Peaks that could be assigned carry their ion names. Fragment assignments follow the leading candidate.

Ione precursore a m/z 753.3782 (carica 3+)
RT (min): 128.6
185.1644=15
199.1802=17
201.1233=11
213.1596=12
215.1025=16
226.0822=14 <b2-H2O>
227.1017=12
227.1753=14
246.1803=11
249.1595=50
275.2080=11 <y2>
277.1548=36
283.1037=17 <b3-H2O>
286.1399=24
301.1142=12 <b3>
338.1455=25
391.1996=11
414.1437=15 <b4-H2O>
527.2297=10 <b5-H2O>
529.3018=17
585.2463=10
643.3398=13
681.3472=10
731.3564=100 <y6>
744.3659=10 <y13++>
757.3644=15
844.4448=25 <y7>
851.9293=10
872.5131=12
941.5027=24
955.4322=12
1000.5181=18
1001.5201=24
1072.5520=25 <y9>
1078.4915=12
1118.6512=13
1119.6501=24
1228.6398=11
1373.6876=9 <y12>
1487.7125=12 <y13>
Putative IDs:
1. ENGMIIINSDVDIIPDEDKK (confidence 90%)
Calculated monoisotopic mass: 2257.1148 Da; Mass error: -0.9 ppm; Share of listed intensity explained: 35%; Backbone bonds with an ion: 7 of 19; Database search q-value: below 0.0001; From protein: Ferredoxin oxidoreductase gamma subunit (forG2, O67231); Organism: Aquifex aeolicus

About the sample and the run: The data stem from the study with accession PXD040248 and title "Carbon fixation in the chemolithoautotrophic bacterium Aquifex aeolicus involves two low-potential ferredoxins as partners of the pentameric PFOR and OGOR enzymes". Organism: Aquifex aeolicus. Experimental condition: strain: VF5; material: cells; medium: SME mineral medium with thiosulfate under H2/CO2; time: late exponential phase; extract: total protein extract (5% SDS), S-Trap digestion. Proteolysis was carried out with trypsin. How were the spectra acquired? On Q Exactive, using HCD.